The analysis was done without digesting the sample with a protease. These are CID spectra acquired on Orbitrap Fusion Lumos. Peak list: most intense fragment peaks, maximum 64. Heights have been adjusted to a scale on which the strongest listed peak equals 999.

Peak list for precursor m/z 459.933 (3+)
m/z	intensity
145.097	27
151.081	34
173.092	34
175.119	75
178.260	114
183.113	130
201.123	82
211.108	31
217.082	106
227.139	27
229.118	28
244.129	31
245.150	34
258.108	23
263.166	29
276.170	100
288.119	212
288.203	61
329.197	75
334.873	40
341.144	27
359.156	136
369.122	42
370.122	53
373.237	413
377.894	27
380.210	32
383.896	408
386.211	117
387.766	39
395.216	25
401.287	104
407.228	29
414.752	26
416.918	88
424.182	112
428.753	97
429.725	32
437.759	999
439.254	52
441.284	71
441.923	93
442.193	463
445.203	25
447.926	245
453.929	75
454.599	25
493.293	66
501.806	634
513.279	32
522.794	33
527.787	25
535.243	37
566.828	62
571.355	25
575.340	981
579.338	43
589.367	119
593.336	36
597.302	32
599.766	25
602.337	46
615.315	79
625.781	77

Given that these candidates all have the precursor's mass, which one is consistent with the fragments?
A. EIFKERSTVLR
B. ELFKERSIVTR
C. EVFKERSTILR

Result: C, EVFKERSTILR. Matched b and y ions stand at 4 for A, 4 for B and 11 for C.

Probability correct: 99%
Peaks accounted for: 175.119 -> y1 | 288.203 -> y2 | 401.287 -> y3 | 589.367 -> y5 | 373.237 -> y6++ | 437.759 -> y7++ | 501.806 -> y8++ | 334.873 -> y8+++ | 575.340 -> y9++ | 383.896 -> y9+++ | 416.918 -> y10+++ | 229.118 -> b2 | 395.216 -> b6++ | 602.337 -> b10++ | 571.355 -> y5-H2O | 428.753 -> y7-H2O++ | 493.293 -> y8-NH3++ | 566.828 -> y9-NH3++ | 211.108 -> b2-H2O | 244.129 -> b4-NH3++ | 615.315 -> b5-H2O | 386.211 -> b6-H2O++ | 429.725 -> b7-H2O++ | 593.336 -> b10-H2O++ | 201.123 -> a2 | 453.929 -> parent-H2O+++ | 276.170 -> internal FK